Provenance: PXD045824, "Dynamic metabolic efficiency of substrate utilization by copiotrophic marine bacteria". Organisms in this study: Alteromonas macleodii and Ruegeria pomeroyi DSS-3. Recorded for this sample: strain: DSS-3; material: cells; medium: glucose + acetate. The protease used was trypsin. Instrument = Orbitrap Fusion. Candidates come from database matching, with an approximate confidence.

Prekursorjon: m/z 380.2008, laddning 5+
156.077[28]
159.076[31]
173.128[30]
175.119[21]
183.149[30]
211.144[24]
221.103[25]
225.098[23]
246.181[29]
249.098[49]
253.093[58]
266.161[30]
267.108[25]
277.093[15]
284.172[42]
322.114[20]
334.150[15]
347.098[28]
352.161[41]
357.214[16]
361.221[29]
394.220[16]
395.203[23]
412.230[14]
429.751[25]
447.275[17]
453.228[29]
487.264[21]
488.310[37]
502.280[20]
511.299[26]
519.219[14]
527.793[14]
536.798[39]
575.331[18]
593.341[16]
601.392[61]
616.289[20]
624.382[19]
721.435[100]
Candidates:
* MNEHLTVVDHPLVQHK [firm, 99%]
Theoretical neutral mass: 1895.9676 Da
Precursor mass error: +0.0 ppm
Share of listed intensity explained: 42%
Cleavages seen: 8 of 15
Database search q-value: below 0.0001
Protein's organism: Ruegeria pomeroyi
Measured neutral mass: 1895.968 Da
Ions assigned:
m/z 284.17: y2
m/z 412.23: y3
m/z 511.30: y4
m/z 624.38: y5
m/z 721.44: y6
m/z 361.22: y6^2
m/z 429.75: y7^2
m/z 487.26: y8^2
m/z 536.80: y9^2
m/z 266.16: y2-H2O
m/z 394.22: y3-H2O
m/z 395.20: y3-NH3
m/z 527.79: y9-H2O^2
m/z 352.16: internal-VDH
m/z 447.28: internal-HPLV
m/z 575.33: internal-PLVQH